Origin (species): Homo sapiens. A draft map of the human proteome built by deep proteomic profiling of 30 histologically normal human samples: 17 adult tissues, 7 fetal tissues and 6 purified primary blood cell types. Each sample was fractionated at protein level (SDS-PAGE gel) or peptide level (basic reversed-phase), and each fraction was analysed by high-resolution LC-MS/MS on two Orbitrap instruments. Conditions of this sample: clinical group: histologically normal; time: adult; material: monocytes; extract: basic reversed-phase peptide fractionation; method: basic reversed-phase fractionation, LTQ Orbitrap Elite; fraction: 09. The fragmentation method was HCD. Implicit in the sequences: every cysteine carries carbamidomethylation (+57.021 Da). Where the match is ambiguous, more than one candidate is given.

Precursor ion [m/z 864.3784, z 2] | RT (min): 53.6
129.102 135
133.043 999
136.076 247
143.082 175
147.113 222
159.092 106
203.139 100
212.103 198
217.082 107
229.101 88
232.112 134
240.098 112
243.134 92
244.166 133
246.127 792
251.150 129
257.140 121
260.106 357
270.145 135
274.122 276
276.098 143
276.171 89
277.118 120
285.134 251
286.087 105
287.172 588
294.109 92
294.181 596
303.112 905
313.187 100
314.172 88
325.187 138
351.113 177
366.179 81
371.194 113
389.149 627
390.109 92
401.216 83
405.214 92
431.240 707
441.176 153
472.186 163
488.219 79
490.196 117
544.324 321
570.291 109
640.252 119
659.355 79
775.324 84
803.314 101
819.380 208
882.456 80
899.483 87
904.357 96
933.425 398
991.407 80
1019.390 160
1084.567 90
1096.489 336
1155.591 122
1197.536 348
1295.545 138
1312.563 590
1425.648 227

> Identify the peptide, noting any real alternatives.
#1 (+43.01)-VCLDTYNCDLHFK 99%

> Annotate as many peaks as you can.
ion	m/z
Imm-C(cam)	133.043
b2	303.112
y3	431.240
int(CLD)	389.149
y2	294.181
y10	1312.563
y7	933.425
y9	1197.536
y8	1096.489
y4	544.324
Imm-Y	136.076
y11	1425.648
y1	147.113
y6	819.380
b1	143.082
y10-NH3	1295.545
y1-H2O	129.102
int(CLDT)	490.196
int(NCD)	390.109
y2-H2O	276.171
int(DLH)	366.179
y5	659.355

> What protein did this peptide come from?
Heterogeneous nuclear ribonucleoprotein U (HNRNPU, Q00839), residues 288 to 300.